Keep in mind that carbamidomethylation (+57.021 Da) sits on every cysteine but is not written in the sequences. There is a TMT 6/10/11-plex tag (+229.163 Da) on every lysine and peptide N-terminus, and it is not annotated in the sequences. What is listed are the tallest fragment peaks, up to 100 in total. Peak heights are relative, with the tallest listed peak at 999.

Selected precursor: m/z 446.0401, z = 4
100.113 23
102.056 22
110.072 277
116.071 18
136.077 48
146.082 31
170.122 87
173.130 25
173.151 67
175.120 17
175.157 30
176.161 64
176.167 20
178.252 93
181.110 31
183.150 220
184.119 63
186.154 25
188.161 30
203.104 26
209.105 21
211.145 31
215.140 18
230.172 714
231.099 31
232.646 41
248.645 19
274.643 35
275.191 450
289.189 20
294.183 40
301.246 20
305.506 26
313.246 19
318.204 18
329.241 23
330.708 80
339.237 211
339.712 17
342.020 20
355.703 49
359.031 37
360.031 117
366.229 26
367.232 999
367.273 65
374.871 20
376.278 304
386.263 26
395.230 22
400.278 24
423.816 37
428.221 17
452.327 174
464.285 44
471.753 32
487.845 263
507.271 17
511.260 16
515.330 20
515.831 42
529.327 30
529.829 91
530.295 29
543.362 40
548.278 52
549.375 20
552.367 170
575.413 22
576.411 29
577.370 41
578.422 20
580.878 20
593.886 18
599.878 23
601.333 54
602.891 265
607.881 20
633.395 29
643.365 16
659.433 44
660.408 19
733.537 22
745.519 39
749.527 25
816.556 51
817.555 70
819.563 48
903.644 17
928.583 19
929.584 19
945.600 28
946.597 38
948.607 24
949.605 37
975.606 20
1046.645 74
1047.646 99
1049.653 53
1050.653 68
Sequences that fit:
1. HPLTEAGIKK: 99%
Modifications: only the fixed ones
Precursor mass error: +7.5 ppm
Matched intensity: 60%
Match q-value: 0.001
Taxon: Desulfitobacterium hafniense
Measured neutral mass: 1780.131 Da
Order taken from the database: none
Fragment matches: {"b1": 367.232, "tag ion": 230.172, "y1": 376.278, "imm(H)": 110.072, "y7^2": 602.891, "y5^2": 487.845, "internal-PL-CO": 183.150, "a1": 339.237, "y4^2": 452.327, "y6^2": 552.367, "b4-H2O^2": 330.708, "y2^2": 367.273, "b1^2": 184.119, "b2": 464.285, "y8^2": 659.433, "b2^2": 232.646, "b3": 577.370, "y6-H2O^2": 543.362, "y3^2": 423.816, "internal-PL": 211.145, "internal-TE": 231.099, "internal-TE-CO": 203.104, "imm(E)": 102.056, "b5-H2O^2": 395.230, "y2": 733.537, "a3": 549.375, "b3^2": 289.189, "b4-H2O": 660.408, "y7-H2O^2": 593.886, "internal-LT": 215.140, "b4^2": 339.712, "y4": 903.644}

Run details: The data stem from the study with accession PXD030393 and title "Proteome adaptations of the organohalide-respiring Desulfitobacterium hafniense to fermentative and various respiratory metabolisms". The sample is from Desulfitobacterium hafniense DCB-2. Experimental condition: strain: DCB-2; material: cells; extract: OFF-Gel peptide fraction; fraction: 11. Proteolytic enzyme: trypsin. Fragment spectra were generated by HCD and measured on Orbitrap Fusion Lumos.